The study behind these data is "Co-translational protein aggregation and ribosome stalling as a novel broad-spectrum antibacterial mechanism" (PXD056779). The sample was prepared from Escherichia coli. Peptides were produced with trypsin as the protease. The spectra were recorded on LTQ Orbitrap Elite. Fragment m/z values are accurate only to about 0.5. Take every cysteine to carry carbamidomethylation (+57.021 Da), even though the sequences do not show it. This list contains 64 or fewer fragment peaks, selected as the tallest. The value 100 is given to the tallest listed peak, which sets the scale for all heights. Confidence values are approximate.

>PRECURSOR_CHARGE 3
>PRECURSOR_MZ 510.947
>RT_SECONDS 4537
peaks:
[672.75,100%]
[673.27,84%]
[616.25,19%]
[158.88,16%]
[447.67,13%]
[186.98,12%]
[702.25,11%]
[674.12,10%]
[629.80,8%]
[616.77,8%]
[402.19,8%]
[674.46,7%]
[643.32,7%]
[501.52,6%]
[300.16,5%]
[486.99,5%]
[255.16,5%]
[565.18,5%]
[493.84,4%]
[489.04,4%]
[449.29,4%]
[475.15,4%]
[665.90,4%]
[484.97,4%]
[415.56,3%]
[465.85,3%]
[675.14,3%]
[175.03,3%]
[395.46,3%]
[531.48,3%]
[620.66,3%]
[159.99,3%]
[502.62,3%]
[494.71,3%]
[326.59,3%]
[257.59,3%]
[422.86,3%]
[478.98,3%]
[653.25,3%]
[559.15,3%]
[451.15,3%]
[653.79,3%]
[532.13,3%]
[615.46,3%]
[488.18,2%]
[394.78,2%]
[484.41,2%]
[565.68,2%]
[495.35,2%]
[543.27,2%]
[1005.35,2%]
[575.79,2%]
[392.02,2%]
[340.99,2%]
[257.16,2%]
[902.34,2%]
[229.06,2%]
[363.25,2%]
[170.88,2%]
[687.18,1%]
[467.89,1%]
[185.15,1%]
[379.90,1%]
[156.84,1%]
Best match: SVLDKPGFGVELNR (confidence 99%)
Modifications: none; Formula: C68H111N19O21; Intensity explained: 37%; Cleavages seen: 6 of 13; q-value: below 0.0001; Taxon: Escherichia coli; Precursor neutral mass: 1529.819 Da
Assignments: 158.88: a2, 175.03: y1, 186.98: b2, 300.16: b3, 402.19: y3, 422.86: b8++, 543.27: b5, 616.25: y11++, 672.75: y12++